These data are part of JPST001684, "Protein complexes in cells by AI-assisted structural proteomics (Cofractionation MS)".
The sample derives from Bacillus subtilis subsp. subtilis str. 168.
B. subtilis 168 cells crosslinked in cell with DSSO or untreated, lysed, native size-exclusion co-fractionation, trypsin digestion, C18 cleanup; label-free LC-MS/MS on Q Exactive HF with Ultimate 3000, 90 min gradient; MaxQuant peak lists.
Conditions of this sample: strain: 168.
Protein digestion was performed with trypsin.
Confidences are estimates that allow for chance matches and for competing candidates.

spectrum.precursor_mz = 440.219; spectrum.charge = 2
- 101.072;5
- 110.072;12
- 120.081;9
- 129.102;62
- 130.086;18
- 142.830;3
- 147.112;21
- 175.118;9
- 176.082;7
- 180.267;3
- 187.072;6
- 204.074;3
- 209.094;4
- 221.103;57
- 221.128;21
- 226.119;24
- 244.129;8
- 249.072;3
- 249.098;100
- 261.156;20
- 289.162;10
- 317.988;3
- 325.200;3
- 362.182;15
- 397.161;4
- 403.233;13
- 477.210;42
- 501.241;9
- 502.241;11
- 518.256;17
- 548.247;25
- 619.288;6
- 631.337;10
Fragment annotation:
y1 +K	147.112
y2 +N	261.156
y4 +AA	403.233
y5 +D	518.256
y6 +L	631.337
b2 +(pyro)-QH	249.098
b3 +L	362.182
b4 +D	477.210
b5 +A	548.247
b6 +A	619.288
y1-H2O	129.102
y1-NH3	130.086
y2-NH3	244.129
a2	221.103
internal-DA	187.072
imm(Q)	101.072
imm(H)	110.072
Putative peptide: (pyro)-QHLDAANK
Reliability: 99%
Modified residues: cyclisation to pyroglutamate on the N-terminus
Calculated mass: 878.4246 Da
Matched intensity: 77%
Backbone bonds with an ion: 6 of 7
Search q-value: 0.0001
Source protein: Flagellum-specific ATP synthase (fliI, P23445)
Residues: 364-371
Neutral mass: 878.423 Da
Residues the ladder does not order: Q1-H2